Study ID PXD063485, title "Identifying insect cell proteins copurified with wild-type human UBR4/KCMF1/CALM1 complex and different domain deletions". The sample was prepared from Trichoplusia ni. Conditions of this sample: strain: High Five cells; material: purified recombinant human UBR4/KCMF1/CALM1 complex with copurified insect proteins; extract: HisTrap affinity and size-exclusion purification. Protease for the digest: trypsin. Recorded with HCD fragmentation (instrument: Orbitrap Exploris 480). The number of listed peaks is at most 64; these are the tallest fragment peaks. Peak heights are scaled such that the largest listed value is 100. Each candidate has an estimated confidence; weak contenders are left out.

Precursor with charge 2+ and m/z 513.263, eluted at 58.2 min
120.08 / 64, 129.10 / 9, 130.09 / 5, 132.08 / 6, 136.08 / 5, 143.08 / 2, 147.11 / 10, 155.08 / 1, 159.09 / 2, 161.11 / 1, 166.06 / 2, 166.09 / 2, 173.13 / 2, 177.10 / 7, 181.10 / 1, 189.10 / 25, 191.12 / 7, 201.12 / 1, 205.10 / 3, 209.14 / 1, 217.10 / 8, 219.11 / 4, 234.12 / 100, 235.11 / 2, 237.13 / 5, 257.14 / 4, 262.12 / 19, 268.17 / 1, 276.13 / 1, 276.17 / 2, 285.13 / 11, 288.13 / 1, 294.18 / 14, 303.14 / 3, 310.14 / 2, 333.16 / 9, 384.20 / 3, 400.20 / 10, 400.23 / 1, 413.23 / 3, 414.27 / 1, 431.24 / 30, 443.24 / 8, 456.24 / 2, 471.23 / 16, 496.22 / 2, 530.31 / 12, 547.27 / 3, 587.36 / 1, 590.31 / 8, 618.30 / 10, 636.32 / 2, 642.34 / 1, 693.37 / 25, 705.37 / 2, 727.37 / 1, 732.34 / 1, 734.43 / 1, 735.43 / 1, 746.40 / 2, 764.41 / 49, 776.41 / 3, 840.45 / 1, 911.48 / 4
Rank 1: (+57.02)-GFAYVHFK (high)
Elemental formula: C51H68N12O11
Calculated mass: 1024.5131 Da
Backbone bonds with an ion: 7 of 7
Protein: Eukaryotic translation initiation factor 3 subunit G (LOC113494963, A0A7E5VLY5)
Residues: 240-247
Observed mass: 1024.511 Da
Interpreted peaks: 120.08 -> F immonium, 129.10 -> y1-H2O+, 130.09 -> y1-NH3+, 136.08 -> Y immonium, 147.11 -> y1+, 191.12 -> int(FA-CO), 209.14 -> int(VH-CO), 219.11 -> int(FA), 234.12 -> a2+, 235.11 -> int(AY), 237.13 -> int(VH), 257.14 -> int(HF-CO), 262.12 -> b2+, 276.17 -> y2-H2O+, 285.13 -> int(HF), 294.18 -> y2+, 333.16 -> b3+, 384.20 -> int(VHF), 400.20 -> int(YVH), 413.23 -> y3-H2O+, 431.24 -> y3+, 456.24 -> y7++, 471.23 -> int(AYVH), 496.22 -> b4+, 530.31 -> y4+, 547.27 -> int(YVHF), 693.37 -> y5+, 732.34 -> b6+, 764.41 -> y6+, 911.48 -> y7+